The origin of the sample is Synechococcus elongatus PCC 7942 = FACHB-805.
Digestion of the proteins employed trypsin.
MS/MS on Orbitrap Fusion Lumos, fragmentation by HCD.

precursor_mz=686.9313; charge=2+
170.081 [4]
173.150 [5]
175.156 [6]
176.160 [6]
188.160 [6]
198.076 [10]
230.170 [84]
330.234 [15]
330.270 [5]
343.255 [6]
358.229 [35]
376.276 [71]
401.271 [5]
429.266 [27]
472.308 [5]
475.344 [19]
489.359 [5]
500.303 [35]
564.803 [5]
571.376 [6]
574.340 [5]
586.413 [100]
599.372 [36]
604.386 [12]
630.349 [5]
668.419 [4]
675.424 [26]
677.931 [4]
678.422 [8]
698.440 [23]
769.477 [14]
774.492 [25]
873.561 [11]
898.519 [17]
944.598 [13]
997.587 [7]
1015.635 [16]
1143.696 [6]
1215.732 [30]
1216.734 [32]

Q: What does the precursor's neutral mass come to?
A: From (m/z − 1.00728) × 2 we get 1371.848 Da.

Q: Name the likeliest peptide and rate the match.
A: [TMT6plex]-QAAVVAEVK[TMT6plex]
P(correct): 0.99
Not ruled out: none close

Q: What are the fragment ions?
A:
m/z 376.28: y1 +K[TMT6plex]
m/z 475.34: y2 +V
m/z 604.39: y3 +E
m/z 675.42: y4 +A
m/z 774.49: y5 +V
m/z 873.56: y6 +V
m/z 944.60: y7 +A
m/z 1015.64: y8 +A
m/z 358.23: b1 +[TMT6plex]-Q
m/z 429.27: b2 +A
m/z 500.30: b3 +A
m/z 599.37: b4 +V
m/z 698.44: b5 +V
m/z 769.48: b6 +A
m/z 898.52: b7 +E
m/z 997.59: b8 +V
m/z 330.23: a1
m/z 401.27: a2
m/z 472.31: a3
m/z 571.38: a4
m/z 677.93: prec-18(2+)
m/z 678.42: prec-17(2+)
m/z 230.17: tag ion